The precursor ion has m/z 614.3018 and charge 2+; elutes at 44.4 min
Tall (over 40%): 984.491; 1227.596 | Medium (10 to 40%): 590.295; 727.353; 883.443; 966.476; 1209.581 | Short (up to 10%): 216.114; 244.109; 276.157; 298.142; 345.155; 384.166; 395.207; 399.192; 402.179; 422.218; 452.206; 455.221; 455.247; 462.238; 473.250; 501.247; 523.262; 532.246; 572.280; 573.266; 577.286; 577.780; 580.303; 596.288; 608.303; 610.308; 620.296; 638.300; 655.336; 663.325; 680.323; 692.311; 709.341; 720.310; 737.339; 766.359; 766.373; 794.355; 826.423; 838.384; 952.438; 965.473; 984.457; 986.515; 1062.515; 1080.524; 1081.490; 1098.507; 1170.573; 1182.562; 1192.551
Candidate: GWTGVHQWEK
Estimated probability: 99%
Lower-ranked matches: -
Mods: none
Explained intensity: 82%
Cleavages seen: 9 of 9
Measured neutral mass: 1226.589 Da
Stretches of unproven order: none
Matched peaks:
1227.596,precursor
984.491,y8
883.443,y7
727.353,y5
966.476,y8-18
590.295,y4
826.423,y6
462.238,y3
1081.490,b9
709.341,y5-18
1170.573,y9
244.109,b2
384.166,b4-18
572.280,y4-18
952.438,b8
573.266,y4-17
345.155,b3
766.359,b7
610.308,a6
638.300,b6
501.247,b5
473.250,a5
452.206,internal HQW
395.207,internal TGVH
276.157,y2
532.246,b9-18(2+)
402.179,b4
422.218,internal GVHQ
216.114,a2
620.296,b6-18

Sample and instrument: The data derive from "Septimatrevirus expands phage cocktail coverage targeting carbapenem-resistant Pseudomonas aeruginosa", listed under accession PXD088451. The sample was digested using trypsin. The experiment used timsTOF HT as its mass spectrometer.